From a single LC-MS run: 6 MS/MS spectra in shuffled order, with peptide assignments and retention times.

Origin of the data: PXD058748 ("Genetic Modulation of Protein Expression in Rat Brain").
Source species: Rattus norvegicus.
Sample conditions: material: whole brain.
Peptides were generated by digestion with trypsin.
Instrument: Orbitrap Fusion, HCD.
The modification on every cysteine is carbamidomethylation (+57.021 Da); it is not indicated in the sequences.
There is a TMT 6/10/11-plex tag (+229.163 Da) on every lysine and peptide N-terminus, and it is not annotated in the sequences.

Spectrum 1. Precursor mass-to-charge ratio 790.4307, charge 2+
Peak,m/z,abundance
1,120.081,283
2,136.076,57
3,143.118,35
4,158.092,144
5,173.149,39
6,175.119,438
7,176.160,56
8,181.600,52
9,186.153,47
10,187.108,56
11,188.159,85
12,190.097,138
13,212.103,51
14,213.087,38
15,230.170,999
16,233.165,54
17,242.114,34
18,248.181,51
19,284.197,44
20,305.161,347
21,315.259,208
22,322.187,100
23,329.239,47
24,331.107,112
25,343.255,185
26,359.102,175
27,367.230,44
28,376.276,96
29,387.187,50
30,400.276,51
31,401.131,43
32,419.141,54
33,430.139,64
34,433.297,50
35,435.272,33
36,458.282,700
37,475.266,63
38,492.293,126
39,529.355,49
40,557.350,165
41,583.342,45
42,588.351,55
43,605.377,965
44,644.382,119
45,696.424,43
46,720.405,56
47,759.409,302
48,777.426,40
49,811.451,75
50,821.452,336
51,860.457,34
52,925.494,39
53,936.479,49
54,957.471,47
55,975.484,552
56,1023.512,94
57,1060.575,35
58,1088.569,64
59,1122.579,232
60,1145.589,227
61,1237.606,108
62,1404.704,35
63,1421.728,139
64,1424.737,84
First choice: IDVSDTDLGIFR
Reliability: confident
Fragment matches: y1+ +R at 175.119, y2+ +F at 322.187, y3+ +I at 435.272, y4+ +G at 492.293, y5+ +L at 605.377, y6+ +D at 720.405, y7+ +T at 821.452, y8+ +D at 936.479, y9+ +S at 1023.512, y10+ +V at 1122.579, y11+ +D at 1237.606, b1+ +I at 343.255, b2+ +D at 458.282, b3+ +V at 557.350, b4+ +S at 644.382, b5+ +D at 759.409, b6+ +T at 860.457, b7+ +D at 975.484, b8+ +L at 1088.569, b9+ +G at 1145.589, y1-NH3+ at 158.092, y2-NH3+ at 305.161, y4-NH3+ at 475.266, y5-NH3+ at 588.351, b7-H2O+ at 957.471, a1+ at 315.259, a3+ at 529.355, a8+ at 1060.575, internal-VS at 187.108, internal-LGI at 284.197, internal-TDLG at 387.187, internal-SDTD at 419.141, immonium F at 120.081, tag ion at 230.170
Recorded at 51.1 min

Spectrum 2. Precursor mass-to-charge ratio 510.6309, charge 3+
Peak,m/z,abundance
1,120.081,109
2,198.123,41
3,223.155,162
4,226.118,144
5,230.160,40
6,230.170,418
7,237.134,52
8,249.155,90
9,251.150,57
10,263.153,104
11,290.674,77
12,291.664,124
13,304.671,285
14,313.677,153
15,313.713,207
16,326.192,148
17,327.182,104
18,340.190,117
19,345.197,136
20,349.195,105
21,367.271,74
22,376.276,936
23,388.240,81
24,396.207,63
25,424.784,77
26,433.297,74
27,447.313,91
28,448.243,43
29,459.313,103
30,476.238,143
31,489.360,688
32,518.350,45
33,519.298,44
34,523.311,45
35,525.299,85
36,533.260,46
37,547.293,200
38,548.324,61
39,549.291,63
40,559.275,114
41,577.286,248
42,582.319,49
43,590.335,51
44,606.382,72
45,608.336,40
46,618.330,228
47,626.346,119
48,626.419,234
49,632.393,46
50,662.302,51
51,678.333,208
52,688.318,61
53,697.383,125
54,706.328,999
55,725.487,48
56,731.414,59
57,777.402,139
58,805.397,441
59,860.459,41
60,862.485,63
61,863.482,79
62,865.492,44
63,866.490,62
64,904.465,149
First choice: DMTEVVHIK
Reliability: confident
Fragment matches: y1+ +K at 376.276, y2+ +I at 489.360, y3+ +H at 626.419, y3++ at 313.713, y4+ +V at 725.487, b1+ +D at 345.197, b2+ +M at 476.238, b3+ +T at 577.286, b4+ +E at 706.328, b5+ +V at 805.397, b6+ +V at 904.465, b3-H2O+ at 559.275, b4-H2O+ at 688.318, a2+ at 448.243, a3+ at 549.291, a4+ at 678.333, a5+ at 777.402, internal-HI-CO at 223.155, internal-VH at 237.134, internal-HI at 251.150, tag ion at 230.170
Recorded at 31.2 min

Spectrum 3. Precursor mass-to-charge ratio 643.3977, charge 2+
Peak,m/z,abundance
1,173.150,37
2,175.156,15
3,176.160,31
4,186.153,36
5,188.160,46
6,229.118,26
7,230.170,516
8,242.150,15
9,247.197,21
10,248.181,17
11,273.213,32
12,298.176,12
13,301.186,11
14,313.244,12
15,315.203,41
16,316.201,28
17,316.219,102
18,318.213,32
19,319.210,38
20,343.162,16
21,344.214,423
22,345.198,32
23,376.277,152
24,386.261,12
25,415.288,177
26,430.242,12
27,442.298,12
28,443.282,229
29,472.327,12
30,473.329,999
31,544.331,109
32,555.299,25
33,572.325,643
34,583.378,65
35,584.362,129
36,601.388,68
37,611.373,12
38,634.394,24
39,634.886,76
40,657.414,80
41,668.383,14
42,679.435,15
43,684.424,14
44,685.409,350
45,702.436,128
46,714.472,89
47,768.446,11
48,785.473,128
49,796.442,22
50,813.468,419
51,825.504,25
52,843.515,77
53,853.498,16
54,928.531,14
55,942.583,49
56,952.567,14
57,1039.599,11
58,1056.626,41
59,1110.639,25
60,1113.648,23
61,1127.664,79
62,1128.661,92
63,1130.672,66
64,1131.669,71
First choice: NVELQPK
Reliability: confident
Fragment matches: y1+ +K at 376.277, y2+ +P at 473.329, y3+ +Q at 601.388, y4+ +L at 714.472, y5+ +E at 843.515, y6+ +V at 942.583, b1+ +N at 344.214, b2+ +V at 443.282, b3+ +E at 572.325, b4+ +L at 685.409, b5+ +Q at 813.468, y3-H2O+ at 583.378, y3-NH3+ at 584.362, y5-H2O+ at 825.504, b3-NH3+ at 555.299, b4-NH3+ at 668.383, b5-NH3+ at 796.442, a1+ at 316.219, a2+ at 415.288, a3+ at 544.331, a4+ at 657.414, a5+ at 785.473, p-H2O++ at 634.394, p-NH3++ at 634.886, internal-VE at 229.118, internal-LQ at 242.150, tag ion at 230.170
Recorded at 23.1 min

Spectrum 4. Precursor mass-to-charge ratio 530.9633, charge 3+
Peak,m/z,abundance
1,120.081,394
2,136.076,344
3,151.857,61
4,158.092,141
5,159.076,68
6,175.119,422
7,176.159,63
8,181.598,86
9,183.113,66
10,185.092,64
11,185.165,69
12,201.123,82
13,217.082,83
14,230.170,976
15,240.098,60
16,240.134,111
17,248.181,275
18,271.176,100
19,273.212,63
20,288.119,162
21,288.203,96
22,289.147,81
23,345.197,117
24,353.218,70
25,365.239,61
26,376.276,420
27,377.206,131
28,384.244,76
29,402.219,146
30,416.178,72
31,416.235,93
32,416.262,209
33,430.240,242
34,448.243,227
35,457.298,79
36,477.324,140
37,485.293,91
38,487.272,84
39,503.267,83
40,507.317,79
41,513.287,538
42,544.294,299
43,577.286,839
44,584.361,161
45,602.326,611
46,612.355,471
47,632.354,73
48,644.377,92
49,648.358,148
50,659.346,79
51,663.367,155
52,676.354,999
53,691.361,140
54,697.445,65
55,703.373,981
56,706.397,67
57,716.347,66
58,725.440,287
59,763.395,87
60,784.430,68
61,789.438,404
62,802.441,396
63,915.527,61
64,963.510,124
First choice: M(+15.99)AEVLVTGEQLR
Reliability: confident
Fragment matches: y1+ +R at 175.119, y2+ +L at 288.203, y3+ +Q at 416.262, y5+ +GE at 602.326, y6+ +T at 703.373, y7+ +V at 802.441, y8+ +L at 915.527, b1+ +M(+15.99) at 377.206, b2+ +A at 448.243, b3+ +E at 577.286, b4+ +V at 676.354, b5+ +L at 789.438, y1-NH3+ at 158.092, y2-NH3+ at 271.176, y7-H2O+ at 784.430, b2-CH4SO+ at 384.244, b3-CH4SO+ at 513.287, b4-CH4SO+ at 612.355, b5-CH4SO+ at 725.440, a4+ at 648.358, internal-TG at 159.076, internal-VT-H2O at 183.113, internal-VT at 201.123, internal-TGE at 288.119, internal-TGEQ at 416.178, tag ion at 230.170
Recorded at 31.1 min

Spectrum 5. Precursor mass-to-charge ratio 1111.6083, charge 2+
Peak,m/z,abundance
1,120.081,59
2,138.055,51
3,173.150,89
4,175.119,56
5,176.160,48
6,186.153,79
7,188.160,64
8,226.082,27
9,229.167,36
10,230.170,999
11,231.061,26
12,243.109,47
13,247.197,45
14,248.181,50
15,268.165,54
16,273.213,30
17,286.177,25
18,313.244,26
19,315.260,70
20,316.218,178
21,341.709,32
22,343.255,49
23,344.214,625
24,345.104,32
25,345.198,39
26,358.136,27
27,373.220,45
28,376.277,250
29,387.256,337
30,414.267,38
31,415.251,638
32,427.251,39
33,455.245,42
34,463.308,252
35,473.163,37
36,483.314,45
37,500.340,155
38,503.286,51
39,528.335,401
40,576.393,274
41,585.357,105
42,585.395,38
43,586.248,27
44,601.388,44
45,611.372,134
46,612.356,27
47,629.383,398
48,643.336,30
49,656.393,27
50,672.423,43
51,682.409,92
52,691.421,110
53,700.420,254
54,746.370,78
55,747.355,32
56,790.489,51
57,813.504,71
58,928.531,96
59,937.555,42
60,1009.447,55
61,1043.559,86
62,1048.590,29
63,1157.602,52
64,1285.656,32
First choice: NALTALDDNQFVDISK
Reliability: confident
Fragment matches: y1+ +K at 376.277, y2+ +S at 463.308, y3+ +I at 576.393, y4+ +D at 691.421, y5+ +V at 790.489, y6+ +F at 937.555, b1+ +N at 344.214, b2+ +A at 415.251, b3+ +L at 528.335, b4+ +T at 629.383, b5+ +A at 700.420, b6+ +L at 813.504, b7+ +D at 928.531, b8+ +D at 1043.559, b9+ +N at 1157.602, b10+ +Q at 1285.656, y7-NH3+ at 1048.590, b4-H2O+ at 611.372, b4-NH3+ at 612.356, b5-H2O+ at 682.409, a1+ at 316.218, a2+ at 387.256, a3+ at 500.340, a4+ at 601.388, a5+ at 672.423, internal-DD at 231.061, internal-NQ at 243.109, internal-ALT-H2O at 268.165, internal-ALT at 286.177, internal-DDN at 345.104, internal-DNQ at 358.136, internal-DDNQ at 473.163, immonium F at 120.081, tag ion at 230.170
Recorded at 50.8 min

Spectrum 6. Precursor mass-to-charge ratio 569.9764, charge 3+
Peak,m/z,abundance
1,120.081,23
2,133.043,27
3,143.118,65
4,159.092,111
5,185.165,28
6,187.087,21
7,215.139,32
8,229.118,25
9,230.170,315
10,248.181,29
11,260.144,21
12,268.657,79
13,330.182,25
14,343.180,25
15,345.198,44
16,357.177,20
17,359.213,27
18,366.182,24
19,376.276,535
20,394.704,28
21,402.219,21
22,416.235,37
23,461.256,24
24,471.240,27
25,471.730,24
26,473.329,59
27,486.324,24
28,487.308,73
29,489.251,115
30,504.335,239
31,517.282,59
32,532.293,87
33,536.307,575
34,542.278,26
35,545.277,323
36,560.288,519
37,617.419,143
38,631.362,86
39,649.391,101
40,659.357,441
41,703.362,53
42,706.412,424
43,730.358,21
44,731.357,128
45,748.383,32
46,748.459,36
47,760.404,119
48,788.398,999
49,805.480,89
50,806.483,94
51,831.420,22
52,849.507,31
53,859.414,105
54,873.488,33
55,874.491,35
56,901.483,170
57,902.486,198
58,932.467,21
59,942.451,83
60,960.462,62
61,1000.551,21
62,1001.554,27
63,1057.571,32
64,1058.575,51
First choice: EGEWQTMIQK
Reliability: confident
Fragment matches: y1+ +K at 376.276, y2+ +Q at 504.335, y3+ +I at 617.419, y4+ +M at 748.459, y5+ +T at 849.507, b1+ +E at 359.213, b2+ +G at 416.235, b3+ +E at 545.277, b4+ +W at 731.357, b5+ +Q at 859.414, b6+ +T at 960.462, y2-H2O+ at 486.324, y2-NH3+ at 487.308, b6-H2O+ at 942.451, a3+ at 517.282, a4+ at 703.362, a5+ at 831.420, a6+ at 932.467, immonium W at 159.092, tag ion at 230.170
Probable co-eluting peptide: DGSAVEIVGLCK [z=3] - b2+ at 402.219, b3+ at 489.251, y2+ at 536.307, b4+ at 560.288, y3+ at 649.391, b5+ at 659.357, y4+ at 706.412, b6+ at 788.398, y5+ at 805.480, b7+ at 901.483, b8+ at 1000.551, b9+ at 1057.571
Recorded at 39.1 min